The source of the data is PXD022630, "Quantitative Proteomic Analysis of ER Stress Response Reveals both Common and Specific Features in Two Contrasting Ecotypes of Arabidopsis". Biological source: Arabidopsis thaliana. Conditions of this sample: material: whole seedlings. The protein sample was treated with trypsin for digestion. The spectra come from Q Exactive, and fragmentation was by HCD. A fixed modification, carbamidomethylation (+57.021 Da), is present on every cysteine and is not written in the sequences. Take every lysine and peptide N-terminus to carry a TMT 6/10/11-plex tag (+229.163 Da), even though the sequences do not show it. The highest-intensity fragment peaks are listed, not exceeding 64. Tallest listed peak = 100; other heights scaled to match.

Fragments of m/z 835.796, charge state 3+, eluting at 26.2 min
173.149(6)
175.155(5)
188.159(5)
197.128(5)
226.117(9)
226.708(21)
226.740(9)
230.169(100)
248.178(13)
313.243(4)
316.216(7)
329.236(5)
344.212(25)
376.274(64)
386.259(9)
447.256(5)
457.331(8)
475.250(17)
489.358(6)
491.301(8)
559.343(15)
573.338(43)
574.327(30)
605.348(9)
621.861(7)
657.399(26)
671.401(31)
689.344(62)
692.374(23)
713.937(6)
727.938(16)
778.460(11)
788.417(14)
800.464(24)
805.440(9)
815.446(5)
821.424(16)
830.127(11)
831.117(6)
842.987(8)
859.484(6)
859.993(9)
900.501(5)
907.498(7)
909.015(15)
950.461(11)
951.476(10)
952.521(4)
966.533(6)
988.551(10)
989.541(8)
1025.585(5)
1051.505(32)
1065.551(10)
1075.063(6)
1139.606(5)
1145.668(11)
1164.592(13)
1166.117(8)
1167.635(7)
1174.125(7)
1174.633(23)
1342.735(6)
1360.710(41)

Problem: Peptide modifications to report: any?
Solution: No, there is none to report.

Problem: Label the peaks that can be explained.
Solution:
mz,ion
197.128,internal-PV
230.169,cleaved tag
316.216,a1
344.212,b1
376.274,y1
447.256,a2
457.331,internal-VK
475.250,b2
491.301,y2
573.338,b6^2+
574.327,b3
605.348,y3
621.861,b7^2+
671.401,b8^2+
689.344,b4
692.374,y4
727.938,b9^2+
778.460,b10^2+
788.417,b5
821.424,y5
830.127,p-17^3+
842.987,b11^2+
859.484,y11^2+
859.993,y11^2+ 13C
900.501,y12-17^2+
907.498,b12^2+
909.015,y12^2+
950.461,y6
951.476,y6 13C
966.533,y13^2+
1051.505,y7
1065.551,b15^2+
1145.668,b6
1164.592,y8
1360.710,y10

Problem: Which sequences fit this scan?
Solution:
1. NMVDVKPVITEESNDK 99%